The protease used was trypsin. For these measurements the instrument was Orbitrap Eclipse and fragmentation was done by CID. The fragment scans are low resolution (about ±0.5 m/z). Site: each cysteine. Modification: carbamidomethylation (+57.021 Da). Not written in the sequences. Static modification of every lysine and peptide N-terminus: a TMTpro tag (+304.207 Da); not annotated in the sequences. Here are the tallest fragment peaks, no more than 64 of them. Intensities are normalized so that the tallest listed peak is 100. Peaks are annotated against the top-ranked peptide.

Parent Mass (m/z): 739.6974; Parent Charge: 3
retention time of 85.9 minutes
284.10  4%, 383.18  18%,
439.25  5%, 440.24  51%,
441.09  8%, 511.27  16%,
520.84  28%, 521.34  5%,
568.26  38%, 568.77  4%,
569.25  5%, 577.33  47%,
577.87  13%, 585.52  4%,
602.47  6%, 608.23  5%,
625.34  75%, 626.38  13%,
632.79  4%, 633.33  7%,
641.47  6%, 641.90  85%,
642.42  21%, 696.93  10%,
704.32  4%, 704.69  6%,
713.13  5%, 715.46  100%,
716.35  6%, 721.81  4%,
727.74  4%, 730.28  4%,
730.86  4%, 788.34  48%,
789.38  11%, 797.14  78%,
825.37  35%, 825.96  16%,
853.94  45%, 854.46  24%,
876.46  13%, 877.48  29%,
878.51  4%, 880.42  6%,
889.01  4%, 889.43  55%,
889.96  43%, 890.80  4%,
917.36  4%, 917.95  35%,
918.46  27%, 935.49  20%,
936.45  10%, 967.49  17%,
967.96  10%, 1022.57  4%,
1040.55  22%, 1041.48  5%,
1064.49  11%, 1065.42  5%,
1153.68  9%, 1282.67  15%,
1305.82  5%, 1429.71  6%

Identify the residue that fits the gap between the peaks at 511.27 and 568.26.
A difference of 56.99 is observed; it matches glycine (G), residue mass 57.02.

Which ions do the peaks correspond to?
y2 = 284.10 | y3 = 383.18 | y4 = 440.24 | y5 = 511.27 | y6 = 568.26 | y7 = 625.34 | y8 = 788.34 | y9 = 935.49 | y10 = 1064.49 | b5 = 877.48 | b6 = 1040.55 | b6++ = 520.84 | b7 = 1153.68 | b7++ = 577.33 | b8 = 1282.67 | b8++ = 641.90 | b9 = 1429.71 | b9++ = 715.46 | b10++ = 797.14 | b11++ = 825.37 | b12++ = 853.94 | b13++ = 889.43 | b14++ = 917.95 | b15++ = 967.49 | y7-NH3 = 608.23 | b8-H2O++ = 632.79 | b13-H2O++ = 880.42 | y4 isotope = 441.09 | y7 isotope = 626.38 | y8 isotope = 789.38 | b5 isotope = 878.51 | y9 isotope = 936.45 | b6 isotope = 1041.48 | y10 isotope = 1065.42

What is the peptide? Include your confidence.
{"SQIDEYLEFYGGAGVQH": "99%"}

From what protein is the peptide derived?
4-hydroxyphenylpyruvate dioxygenase (KY5_3070c, A0A291Q949), residues 257 to 273 (shared; other genes: 1).